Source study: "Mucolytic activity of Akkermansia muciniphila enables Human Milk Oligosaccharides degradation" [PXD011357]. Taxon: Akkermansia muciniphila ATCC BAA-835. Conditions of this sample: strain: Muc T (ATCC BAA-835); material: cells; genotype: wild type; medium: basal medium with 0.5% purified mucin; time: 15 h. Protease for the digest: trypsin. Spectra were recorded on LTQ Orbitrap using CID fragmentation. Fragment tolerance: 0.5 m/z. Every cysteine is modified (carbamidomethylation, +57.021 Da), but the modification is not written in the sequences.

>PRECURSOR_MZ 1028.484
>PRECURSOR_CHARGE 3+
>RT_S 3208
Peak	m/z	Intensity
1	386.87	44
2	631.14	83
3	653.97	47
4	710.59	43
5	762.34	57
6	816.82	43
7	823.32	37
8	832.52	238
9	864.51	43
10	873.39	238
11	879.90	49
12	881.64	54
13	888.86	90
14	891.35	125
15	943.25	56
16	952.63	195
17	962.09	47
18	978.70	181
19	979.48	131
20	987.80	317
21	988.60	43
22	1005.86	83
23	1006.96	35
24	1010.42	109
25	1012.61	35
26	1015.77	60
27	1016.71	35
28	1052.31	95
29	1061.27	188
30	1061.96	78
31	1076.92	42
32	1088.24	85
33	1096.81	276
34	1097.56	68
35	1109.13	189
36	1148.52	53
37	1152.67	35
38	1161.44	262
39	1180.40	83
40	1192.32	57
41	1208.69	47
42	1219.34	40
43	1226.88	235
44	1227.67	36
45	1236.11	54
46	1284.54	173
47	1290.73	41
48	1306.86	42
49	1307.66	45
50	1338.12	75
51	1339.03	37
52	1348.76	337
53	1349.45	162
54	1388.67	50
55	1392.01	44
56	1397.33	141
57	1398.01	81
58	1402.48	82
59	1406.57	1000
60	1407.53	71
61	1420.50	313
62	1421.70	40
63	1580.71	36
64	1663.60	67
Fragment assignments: 1406.57 is b26++; 1348.76 is b25++; 987.80 is b19++; 1420.50 is b13; 1096.81 is b21++; 1161.44 is b22++; 832.52 is y15++; 873.39 is b16++; 1226.88 is b23++; 952.63 is b18++ or y26+++; 1109.13 is y9; 1061.27 is b10; 978.70 is b19-H2O++; 1284.54 is b24++; 891.35 is y7; 1052.31 is b20-H2O++; 888.86 is y16++; 1088.24 is b21-H2O++; 1180.40 is y10; 631.14 is y5; 1402.48 is b13-H2O; 1398.01 is b26-H2O++ or b26-NH3++; 1663.60 is y15; 762.34 is y6; 962.09 is y8; 1307.66 is b12; 386.87 is y3; 816.82 is b15++; 823.32 is y15-H2O++
Candidates, best first:
  EVISPGHPEDFVLPDLGTAFAEMDEDPR, 99%
Share of listed intensity explained: 72%
Bond coverage: 14 of 27
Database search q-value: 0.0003
Measured neutral mass: 3082.430 Da
Stretches of unproven order: E1-D10, F11-V12, P14-D15, G17-T18, P27-R28